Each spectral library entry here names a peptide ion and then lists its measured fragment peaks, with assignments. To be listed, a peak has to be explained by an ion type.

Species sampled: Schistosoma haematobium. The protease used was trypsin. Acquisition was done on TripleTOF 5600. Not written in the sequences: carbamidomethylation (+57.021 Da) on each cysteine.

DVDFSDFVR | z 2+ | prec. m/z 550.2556
120.081	4	Imm-F
175.117	4	y1
187.107	37	a2
215.102	17	b2
235.108	7	internal FS
257.158	3	y2-NH3
263.102	4	internal DF
274.188	3	y2
330.126	15	b3
332.123	1	internal DFS-H2O
350.134	4	internal DFS
362.169	1	internal VDF
404.234	1	y3-NH3
421.255	15	y3
449.205	1	a4
477.202	1	b4
536.281	8	y4
564.225	1	b5
623.317	36	y5
752.381	1	y6-H2O
770.383	37	y6
867.405	6	y7-H2O
868.394	2	y7-NH3
885.407	100	y7
1099.503	1	precursor
Confidence in the match: very strong, 99%

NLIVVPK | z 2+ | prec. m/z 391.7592
129.103	4	y1-H2O
147.111	3	y1
199.179	1	internal LI-CO
200.137	36	a2
211.108	1	b2-NH3
213.159	5	internal IV
226.154	10	y2-H2O
227.174	3	internal LI
228.133	25	b2
244.166	75	y2
313.219	1	a3
324.189	3	b3-NH3
341.218	13	b3
343.234	17	y3
382.759	2	precursor-H2O^2
440.292	2	b4
442.301	40	y4
522.334	1	b5-NH3
539.345	1	b5
555.386	100	y5
668.476	8	y6
782.514	40	precursor
Confidence in the match: very strong, 99%

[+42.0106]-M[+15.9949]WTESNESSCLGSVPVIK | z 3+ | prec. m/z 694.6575
129.102	4	y1-H2O
133.042	4	Imm-C(cam)
147.112	6	y1
159.091	18	Imm-W
169.133	6	internal VP-CO
190.053	29	b1
197.128	9	internal VP
244.093	3	internal NE
260.139	5	internal WT-CO
260.196	17	y2
270.125	6	internal WT-H2O
288.133	9	internal WT
310.213	9	internal PVI
331.126	6	internal ESN
341.181	4	internal GSVP
348.135	4	a2
376.134	9	b2
456.319	85	y4
459.169	10	b3-H2O
477.182	8	b3
504.210	4	internal WTES
555.389	10	y5
588.213	10	b4-H2O
606.225	4	b4
642.418	15	y6
681.438	4	y7-H2O
699.440	100	y7
812.523	32	y8
918.329	5	b7-H2O
936.340	15	b7
938.457	4	y17-NH3^2
946.962	4	y17^2
972.557	12	y9
1059.584	11	y10
1146.605	7	y11
Confidence in the match: very strong, 99%

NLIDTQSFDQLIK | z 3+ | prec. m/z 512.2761
101.072	9	Imm-Q
120.080	36	Imm-F
129.101	10	y1-H2O
147.113	25	y1
200.140	40	a2
227.176	9	internal LI
228.133	45	b2
242.149	10	internal QL
244.094	12	internal DQ
260.200	20	y2
350.133	9	internal SFD
357.179	18	internal DQL
456.249	17	b4
478.196	9	internal QSFD
484.312	18	y4-NH3
501.337	9	y4
539.287	11	b5-H2O
557.297	30	b5
588.802	12	y10-H2O^2
616.370	81	y5
668.332	10	b6-NH3
685.353	13	b6
763.432	50	y6
850.467	100	y7
961.505	20	y8-NH3
978.511	9	y8
1162.543	10	b10
1289.655	15	y11-H2O
1307.697	12	y11
Confidence in the match: very strong, 99%